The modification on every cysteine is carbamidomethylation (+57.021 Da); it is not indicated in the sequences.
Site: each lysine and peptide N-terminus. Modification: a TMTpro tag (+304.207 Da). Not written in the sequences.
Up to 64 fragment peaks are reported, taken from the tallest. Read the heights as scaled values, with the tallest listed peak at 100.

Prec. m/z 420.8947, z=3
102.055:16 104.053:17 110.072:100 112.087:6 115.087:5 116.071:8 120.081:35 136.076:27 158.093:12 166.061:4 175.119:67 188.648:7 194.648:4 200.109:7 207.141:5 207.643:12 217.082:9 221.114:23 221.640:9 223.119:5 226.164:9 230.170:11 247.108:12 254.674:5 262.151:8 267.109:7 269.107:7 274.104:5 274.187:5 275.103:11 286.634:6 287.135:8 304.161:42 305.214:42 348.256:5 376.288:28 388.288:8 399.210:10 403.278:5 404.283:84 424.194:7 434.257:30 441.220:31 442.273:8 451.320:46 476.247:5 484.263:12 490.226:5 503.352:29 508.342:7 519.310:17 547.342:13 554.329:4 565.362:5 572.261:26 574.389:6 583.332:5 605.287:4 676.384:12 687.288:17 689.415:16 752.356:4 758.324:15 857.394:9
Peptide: VVADMHER (very strong)
Mods: only the fixed ones
Molecular formula: C47[13C]7H90N14[15N]2O16S
Precursor mass error: +0.5 ppm
Share of listed intensity explained: 61%
Bonds covered: 7 of 7
Measured neutral mass: 1259.662 Da
Stretches of unproven order: none
Annotated peaks: 110.072 is imm H, 404.283 is b1, 175.119 is y1, 305.214 is cleaved tag, 304.161 is y2, 441.220 is y3, 503.352 is b2, 376.288 is a1, 572.261 is y4, 221.114 is y3++, 687.288 is y5, 104.053 is imm M, 689.415 is b4, 102.055 is imm E, 758.324 is y6, 158.093 is y1-NH3, 857.394 is y7, 287.135 is y2-NH3, 424.194 is y3-NH3, 267.109 is internal-HE, 269.107 is internal-MH, 112.087 is imm R-NH3, 574.389 is b3, 286.634 is y4++

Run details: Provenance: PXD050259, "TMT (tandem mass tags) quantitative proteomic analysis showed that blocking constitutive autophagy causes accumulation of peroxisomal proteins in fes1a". Derived from Arabidopsis thaliana. Recorded for this sample: material: seedlings; medium: MS solid medium. Digest: trypsin. Fragmentation: HCD; instrument: Q Exactive HF.